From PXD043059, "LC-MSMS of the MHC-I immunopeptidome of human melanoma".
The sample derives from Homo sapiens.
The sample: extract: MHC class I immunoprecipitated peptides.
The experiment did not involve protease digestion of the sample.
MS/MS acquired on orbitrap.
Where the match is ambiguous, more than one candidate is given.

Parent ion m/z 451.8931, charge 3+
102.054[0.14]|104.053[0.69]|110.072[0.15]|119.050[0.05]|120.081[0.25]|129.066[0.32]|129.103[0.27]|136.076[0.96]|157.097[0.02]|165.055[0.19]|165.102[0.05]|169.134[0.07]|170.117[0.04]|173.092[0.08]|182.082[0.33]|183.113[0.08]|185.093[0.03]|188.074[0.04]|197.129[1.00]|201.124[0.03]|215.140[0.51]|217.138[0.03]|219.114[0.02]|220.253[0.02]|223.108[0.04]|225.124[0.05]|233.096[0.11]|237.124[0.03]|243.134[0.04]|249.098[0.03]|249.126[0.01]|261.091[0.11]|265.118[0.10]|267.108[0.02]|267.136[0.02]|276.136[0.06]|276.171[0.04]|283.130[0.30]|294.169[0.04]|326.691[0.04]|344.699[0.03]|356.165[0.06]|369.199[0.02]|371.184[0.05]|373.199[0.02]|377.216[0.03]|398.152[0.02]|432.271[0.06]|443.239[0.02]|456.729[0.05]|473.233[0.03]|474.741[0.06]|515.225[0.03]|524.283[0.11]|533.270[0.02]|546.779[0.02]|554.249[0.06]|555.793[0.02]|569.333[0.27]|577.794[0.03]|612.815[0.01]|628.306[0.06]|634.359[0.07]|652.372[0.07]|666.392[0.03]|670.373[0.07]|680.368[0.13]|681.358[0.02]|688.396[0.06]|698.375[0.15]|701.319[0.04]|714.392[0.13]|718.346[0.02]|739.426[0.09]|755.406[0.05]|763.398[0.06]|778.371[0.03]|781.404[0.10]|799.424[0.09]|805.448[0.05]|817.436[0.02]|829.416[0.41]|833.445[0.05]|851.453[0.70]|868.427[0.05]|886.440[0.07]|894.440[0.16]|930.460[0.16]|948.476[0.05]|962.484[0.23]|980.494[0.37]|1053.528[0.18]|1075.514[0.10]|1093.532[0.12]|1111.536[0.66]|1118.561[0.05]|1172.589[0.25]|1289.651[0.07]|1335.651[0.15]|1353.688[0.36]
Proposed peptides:
  EIMEHRFKTY - 99%
Modified residues: none; Chemical formula: C61H92N16O17S; Calculated mass: 1352.6547 Da; Error: +2.0 ppm; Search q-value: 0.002; Organism: Homo sapiens
Identified fragments:
102.054: a1
104.053: imm M
110.072: imm H
120.081: imm F
136.076: imm Y
182.082: y1
215.140: a2
225.124: b2-H2O
233.096: int. ME-CO
243.134: b2
249.098: int. EH-H2O
261.091: int. ME
265.118: y2-H2O
267.108: int. EH
276.171: int. FK
283.130: y2
294.169: int. HR
356.165: b3-H2O
371.184: y8+++
377.216: int. FKT
398.152: int. MEH
432.271: int. RFK
554.249: int. MEHR
569.333: int. HRFK
577.794: b9-H2O++
612.815: y9++
714.392: y5
778.371: b6-H2O
833.445: y6-H2O
851.453: y6
962.484: y7-H2O
980.494: y7
1053.528: b8-H2O
1093.532: y8-H2O
1111.536: y8
1172.589: b9